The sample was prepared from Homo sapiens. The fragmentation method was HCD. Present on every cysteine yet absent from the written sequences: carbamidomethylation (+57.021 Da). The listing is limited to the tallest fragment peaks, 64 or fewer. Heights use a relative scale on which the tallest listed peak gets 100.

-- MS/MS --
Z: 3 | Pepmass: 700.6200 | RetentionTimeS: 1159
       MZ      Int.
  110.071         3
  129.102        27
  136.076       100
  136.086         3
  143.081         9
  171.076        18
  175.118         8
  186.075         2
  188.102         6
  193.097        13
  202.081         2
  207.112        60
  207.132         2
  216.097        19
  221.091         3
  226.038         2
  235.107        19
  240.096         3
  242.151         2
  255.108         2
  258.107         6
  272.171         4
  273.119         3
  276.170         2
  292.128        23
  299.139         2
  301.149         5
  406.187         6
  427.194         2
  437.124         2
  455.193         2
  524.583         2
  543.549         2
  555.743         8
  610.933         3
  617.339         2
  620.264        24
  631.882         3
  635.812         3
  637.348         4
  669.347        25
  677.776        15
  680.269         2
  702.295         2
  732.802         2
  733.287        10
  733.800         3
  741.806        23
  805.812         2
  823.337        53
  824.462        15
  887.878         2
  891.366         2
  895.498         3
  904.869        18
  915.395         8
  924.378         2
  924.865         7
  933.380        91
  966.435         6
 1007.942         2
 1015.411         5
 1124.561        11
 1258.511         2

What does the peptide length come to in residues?
It contains 17 residues.

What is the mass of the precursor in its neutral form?
Take the m/z, subtract 1.00728, multiply what remains by 3, and you get 2098.838 Da.

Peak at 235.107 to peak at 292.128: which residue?
That is a gap of 57.021, so it matches glycine (G) (residue mass 57.021).

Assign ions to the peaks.
- 175.118: y1
- 406.187: y3
- 555.743: y9(2+)
- 620.264: y10(2+)
- 677.776: y11(2+)
- 741.806: y12(2+)
- 823.337: y13(2+)
- 904.869: y14(2+)
- 933.380: y15(2+)
- 235.107: b2
- 292.128: b3
- 455.193: b4
- 732.802: y12-H2O(2+)
- 733.287: y12-NH3(2+)
- 924.378: y15-H2O(2+)
- 924.865: y15-NH3(2+)
- 207.112: a2
- 427.194: a4
- 193.097: int(YG-CO)
- 221.091: int(YG)
- 136.076: immonium Y

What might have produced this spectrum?
AYGYYQDETTGRCEACR [99%]

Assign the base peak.
For m/z 136.076, the assignment is immonium Y: the immonium ion of tyrosine.

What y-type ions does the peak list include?
y1, y3, y9, y10, y11, y12, y13, y14 and y15.

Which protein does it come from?
Tumor necrosis factor receptor superfamily member 16 (NGFR, P08138), residues 110 to 126.

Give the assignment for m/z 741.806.
The peak at m/z 741.806 belongs to y12(2+), i.e. the last 12 residues (QDETTGRCEACR), charge 2+.